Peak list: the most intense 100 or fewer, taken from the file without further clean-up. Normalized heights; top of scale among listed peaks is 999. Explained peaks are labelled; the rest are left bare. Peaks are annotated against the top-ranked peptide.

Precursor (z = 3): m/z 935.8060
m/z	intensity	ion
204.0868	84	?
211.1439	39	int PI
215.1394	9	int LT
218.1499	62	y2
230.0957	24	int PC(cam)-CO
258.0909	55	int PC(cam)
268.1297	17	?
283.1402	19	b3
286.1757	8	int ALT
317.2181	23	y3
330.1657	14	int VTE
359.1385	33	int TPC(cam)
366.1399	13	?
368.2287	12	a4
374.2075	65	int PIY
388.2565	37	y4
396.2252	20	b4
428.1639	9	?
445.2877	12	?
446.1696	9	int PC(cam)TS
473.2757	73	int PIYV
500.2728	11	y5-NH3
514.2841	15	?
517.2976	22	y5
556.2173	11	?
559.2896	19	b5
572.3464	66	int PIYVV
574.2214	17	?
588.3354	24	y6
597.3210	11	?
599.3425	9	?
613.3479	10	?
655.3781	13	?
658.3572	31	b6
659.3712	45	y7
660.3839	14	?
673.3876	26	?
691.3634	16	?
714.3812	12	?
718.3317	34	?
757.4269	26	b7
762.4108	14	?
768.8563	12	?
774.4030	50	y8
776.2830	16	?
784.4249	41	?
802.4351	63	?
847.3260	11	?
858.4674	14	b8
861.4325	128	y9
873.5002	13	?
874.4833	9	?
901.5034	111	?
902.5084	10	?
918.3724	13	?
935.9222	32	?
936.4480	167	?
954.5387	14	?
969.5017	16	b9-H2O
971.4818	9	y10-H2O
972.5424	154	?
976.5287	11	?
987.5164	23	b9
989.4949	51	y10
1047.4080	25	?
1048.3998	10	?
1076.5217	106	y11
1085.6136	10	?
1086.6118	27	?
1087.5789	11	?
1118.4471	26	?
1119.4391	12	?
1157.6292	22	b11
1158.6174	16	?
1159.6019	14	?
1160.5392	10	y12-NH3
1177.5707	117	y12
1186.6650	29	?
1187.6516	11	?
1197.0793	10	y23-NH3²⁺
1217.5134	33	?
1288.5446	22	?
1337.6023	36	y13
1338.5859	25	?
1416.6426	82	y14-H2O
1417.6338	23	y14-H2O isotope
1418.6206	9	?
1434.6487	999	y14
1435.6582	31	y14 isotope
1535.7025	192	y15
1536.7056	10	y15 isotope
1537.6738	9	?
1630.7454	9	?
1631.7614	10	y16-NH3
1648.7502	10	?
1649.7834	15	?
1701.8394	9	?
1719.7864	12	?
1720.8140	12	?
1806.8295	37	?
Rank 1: GQPIYVVTEVALTPC(cam)TSQSDAAEAVAK - 99%
Chemical formula: C121H197N31O43S
Calculated monoisotopic mass: 2804.3902 Da
Share of listed intensity explained: 66%
Bond coverage: 22 of 26
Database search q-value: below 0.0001
Organism: Sordaria macrospora
Order not fixed by the main ion series: G1-P3, V10-A11, A26-K27

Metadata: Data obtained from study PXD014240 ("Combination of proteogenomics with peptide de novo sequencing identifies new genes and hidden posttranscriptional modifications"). Organism of origin: Sordaria macrospora. Conditions of this sample: strain: R19027 (wild type); genotype: wild type; genome: PRJNA391581; material: mycelium; time: 7 days; medium: BMM liquid medium; method: trypsin digestion, pH 8. Peptides were generated by digestion with trypsin.